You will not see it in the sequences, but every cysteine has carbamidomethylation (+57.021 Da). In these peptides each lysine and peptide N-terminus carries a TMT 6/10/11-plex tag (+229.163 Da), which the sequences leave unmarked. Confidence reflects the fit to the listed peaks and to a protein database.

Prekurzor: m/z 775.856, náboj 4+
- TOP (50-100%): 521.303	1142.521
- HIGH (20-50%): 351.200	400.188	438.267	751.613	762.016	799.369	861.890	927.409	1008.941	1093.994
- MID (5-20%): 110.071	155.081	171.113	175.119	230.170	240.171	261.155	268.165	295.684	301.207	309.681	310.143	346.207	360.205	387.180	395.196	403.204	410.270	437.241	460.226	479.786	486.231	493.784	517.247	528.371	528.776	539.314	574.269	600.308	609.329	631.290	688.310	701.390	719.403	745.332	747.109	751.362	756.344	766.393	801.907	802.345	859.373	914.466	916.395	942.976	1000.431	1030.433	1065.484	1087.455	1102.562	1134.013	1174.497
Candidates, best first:
* AHT(ph)PTPGIYMGRPTHSGGGGGGGGGGGGGGGGR (prob. 75%)
* AHTPT(ph)PGIYMGRPTHSGGGGGGGGGGGGGGGGR (prob. 25%)
From protein: Transformer-2 protein homolog alpha (TRA2A, Q13595)
Peak identities (best match): b3-H3PO4 = 521.303; y28++ = 1142.521; b5-H2O++ = 400.188; y25++ = 1008.941; b2 = 438.267; b5-H2O = 799.369; y28+++ = 762.016; parent-H3PO4++++ M+1 = 751.613; y24++ = 927.409; y27++ = 1093.994; y23++ = 861.890; int PG = 155.081; y11 = 745.332; b5-H3PO4++ = 360.205; y9 = 631.290; y8 = 574.269; b1 = 301.207; y10 = 688.310; b3-H3PO4++ = 261.155; y13 = 859.373; intact tag = 230.170; b7++ = 486.231; y7 = 517.247; y17 = 1087.455; b5-H3PO4 = 719.403; y28-NH3++ = 1134.013; b7-H3PO4++ = 437.241; int PGI = 268.165; y14 = 916.395; parent-H3PO4++++ = 751.362; b4-H3PO4++ = 309.681; y26++ = 1065.484; y6 = 460.226; y18 = 1174.497; int GI = 171.113; y25-NH3++ = 1000.431; b3++ = 310.143; y5 = 403.204; a2 = 410.270; imm H = 110.071; y1 = 175.119; b8-H3PO4++ = 493.784; y16 = 1030.433

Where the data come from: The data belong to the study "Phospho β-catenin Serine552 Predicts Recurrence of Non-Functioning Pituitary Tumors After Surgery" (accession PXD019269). Sample species: Homo sapiens. The sample: material: pituitary tumour tissue; clinical group: non-functioning pituitary tumour; extract: TiO2 phosphopeptide enrichment; tmt channels: non-invasive/non-recurrent (126), invasive (127, 129), recurrent (130); fraction: bRPLC fraction 12. Digestion was done with trypsin. These are HCD spectra acquired on LTQ Orbitrap.